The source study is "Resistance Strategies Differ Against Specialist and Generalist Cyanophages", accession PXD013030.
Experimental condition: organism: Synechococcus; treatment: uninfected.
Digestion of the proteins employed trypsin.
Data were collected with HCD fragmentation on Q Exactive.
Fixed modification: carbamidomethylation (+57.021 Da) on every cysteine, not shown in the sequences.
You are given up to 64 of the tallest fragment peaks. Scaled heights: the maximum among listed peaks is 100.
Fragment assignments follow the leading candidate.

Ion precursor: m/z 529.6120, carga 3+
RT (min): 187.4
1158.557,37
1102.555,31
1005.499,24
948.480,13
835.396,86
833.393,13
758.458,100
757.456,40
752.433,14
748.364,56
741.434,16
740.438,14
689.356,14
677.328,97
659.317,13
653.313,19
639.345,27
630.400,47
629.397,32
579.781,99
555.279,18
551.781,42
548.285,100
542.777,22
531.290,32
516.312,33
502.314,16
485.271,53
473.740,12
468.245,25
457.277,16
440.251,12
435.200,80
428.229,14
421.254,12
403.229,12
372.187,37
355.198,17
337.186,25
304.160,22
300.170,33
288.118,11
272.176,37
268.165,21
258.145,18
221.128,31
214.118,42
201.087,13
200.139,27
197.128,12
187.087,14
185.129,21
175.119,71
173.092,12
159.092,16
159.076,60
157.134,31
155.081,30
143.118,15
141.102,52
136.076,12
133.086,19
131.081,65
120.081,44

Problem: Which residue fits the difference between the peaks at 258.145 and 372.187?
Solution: The difference is 114.042, which corresponds to asparagine (N), residue mass 114.043.

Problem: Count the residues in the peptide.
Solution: 15 residues.

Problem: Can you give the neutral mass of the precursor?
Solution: Evaluating 3 × (m/z − 1.00728) gives 1585.814 Da.

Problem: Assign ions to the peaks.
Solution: 175.119 (y1), 304.160 (y2), 435.200 (y3), 548.285 (y4), 677.328 (y5), 748.364 (y6), 835.396 (y7), 948.480 (y8), 1005.499 (y9), 1102.555 (y10), 551.781 (y10++), 159.076 (b2), 258.145 (b3), 372.187 (b4), 485.271 (b5), 639.345 (b7), 752.433 (b8), 659.317 (y5-H2O), 542.777 (y10-H2O++), 468.245 (b5-NH3), 131.081 (a2), 457.277 (a5), 155.081 (int(PG)), 173.092 (int(AE-CO)), 201.087 (int(AE)), 214.118 (int(VN)), 268.165 (int(IPG)), 288.118 (int(SAE)), 355.198 (int(PGLS)), 555.279 (int(PGLSAE))

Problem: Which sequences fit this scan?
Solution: SAVNIPGLSAEIMER
Posterior probability: 99%
Next best: none in contention
Another precursor seems to contribute: LWQILLDR (2+, m/z 528.81): 300.170 (b2), 403.229 (y3), 428.229 (b3), 516.312 (y4), 629.397 (y5), 757.456 (y6)